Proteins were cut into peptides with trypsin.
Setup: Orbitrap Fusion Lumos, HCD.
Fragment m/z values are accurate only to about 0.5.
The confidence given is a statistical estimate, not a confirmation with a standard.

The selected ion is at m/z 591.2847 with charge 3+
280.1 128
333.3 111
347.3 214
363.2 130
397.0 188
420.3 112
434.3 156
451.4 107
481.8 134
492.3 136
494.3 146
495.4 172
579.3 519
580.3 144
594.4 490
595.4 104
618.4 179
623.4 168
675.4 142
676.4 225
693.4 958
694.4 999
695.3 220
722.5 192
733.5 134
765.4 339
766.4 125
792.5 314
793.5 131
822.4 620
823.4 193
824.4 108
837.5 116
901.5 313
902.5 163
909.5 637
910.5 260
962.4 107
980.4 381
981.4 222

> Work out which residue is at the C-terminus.
Arginine, i.e. R.

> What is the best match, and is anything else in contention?
#1 QGHTAVVVASGADSEMGR: firm

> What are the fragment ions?
347.3 [b7^2+], 363.2 [y3], 397.0 [b8^2+], 481.8 [y10-H2O^2+], 492.3 [y4], 495.4 [b5 or b11-H2O^2+], 579.3 [y5], 580.3 [y5 isotope], 594.4 [b6], 595.4 [b6 isotope], 676.4 [y6-H2O or b7-NH3], 693.4 [b7], 694.4 [y6], 695.3 [y6 isotope], 765.4 [y7], 766.4 [y7 isotope], 792.5 [b8], 793.5 [b8 isotope], 822.4 [y8], 823.4 [y8 isotope], 909.5 [y9], 910.5 [y9 isotope], 962.4 [y10-H2O], 980.4 [y10], 981.4 [y10 isotope]

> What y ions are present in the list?
y3, y4, y5, y6, y7, y8, y9 and y10.

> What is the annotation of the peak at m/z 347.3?
m/z 347.3 is assigned as b7^2+, that is, the first 7 residues (QGHTAVV), charge 2+.